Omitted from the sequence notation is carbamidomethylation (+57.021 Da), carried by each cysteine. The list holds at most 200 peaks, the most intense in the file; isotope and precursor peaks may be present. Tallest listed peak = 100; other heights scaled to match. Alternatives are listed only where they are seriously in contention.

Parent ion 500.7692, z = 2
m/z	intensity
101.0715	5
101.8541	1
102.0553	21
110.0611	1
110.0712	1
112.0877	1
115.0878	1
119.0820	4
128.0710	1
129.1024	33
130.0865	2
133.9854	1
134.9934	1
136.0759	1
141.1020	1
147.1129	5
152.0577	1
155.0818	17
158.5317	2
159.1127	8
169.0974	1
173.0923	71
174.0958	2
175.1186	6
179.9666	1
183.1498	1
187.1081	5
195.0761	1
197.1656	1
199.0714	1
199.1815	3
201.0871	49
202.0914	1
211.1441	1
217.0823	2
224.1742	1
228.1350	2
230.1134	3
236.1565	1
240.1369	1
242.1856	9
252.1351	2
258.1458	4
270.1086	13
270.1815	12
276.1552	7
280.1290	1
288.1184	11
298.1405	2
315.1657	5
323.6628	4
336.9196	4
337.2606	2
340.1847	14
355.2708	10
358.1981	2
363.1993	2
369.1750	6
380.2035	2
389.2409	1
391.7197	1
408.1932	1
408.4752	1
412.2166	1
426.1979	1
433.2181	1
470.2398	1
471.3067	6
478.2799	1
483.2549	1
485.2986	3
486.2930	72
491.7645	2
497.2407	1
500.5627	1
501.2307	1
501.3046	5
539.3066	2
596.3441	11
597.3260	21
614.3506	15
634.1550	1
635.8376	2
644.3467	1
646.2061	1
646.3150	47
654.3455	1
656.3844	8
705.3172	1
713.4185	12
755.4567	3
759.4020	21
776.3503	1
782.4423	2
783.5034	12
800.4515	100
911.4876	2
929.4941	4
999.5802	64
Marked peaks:
101.0715: immonium Q
102.0553: immonium E
129.1024: y1-H2O
130.0865: y1-NH3
147.1129: y1
159.1127: int. SV-CO
169.0974: int. SV-H2O
173.0923: a2
174.0958: a2 isotope
183.1498: int. PL-CO
187.1081: int. SV
199.0714: int. ES-H2O
201.0871: b2
202.0914: b2 isotope
211.1441: int. PL
217.0823: int. ES
228.1350: int. VQ
258.1458: y2-H2O
270.1086: b3-H2O
276.1552: y2
288.1184: b3
315.1657: int. SVQ
340.1847: int. PLE
369.1750: b4-H2O
389.2409: y3
391.7197: y7-H2O++
412.2166: int. SVQP
486.2930: y4
491.7645: p-H2O++
497.2407: b5-H2O
596.3441: y5-H2O
597.3260: y5-NH3
614.3506: y5
713.4185: y6
782.4423: y7-H2O
800.4515: y7
911.4876: y8-H2O
929.4941: y8
Ranking: {"AESVQPLEK": 0.99}
Mods: none
Molecular formula: C43H73N11O16
Calculated mass: 999.5237 Da
Mass error: +0.2 ppm
Protein match: Ecotin (eco, Q8XE46)
Location: 21-29
Organism: Escherichia coli

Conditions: Sample source (organism): Escherichia coli. Experimental condition: strain: chi1488 (minicell-producing); material: minicells (cell poles); extract: anti-GFP pull-down of MS2-GFP-bound RNA, on-bead tryptic digest. The protease used was trypsin. MS used: Q Exactive Plus. Where isotope peaks gave a fragment's charge, it was converted to its singly charged m/z.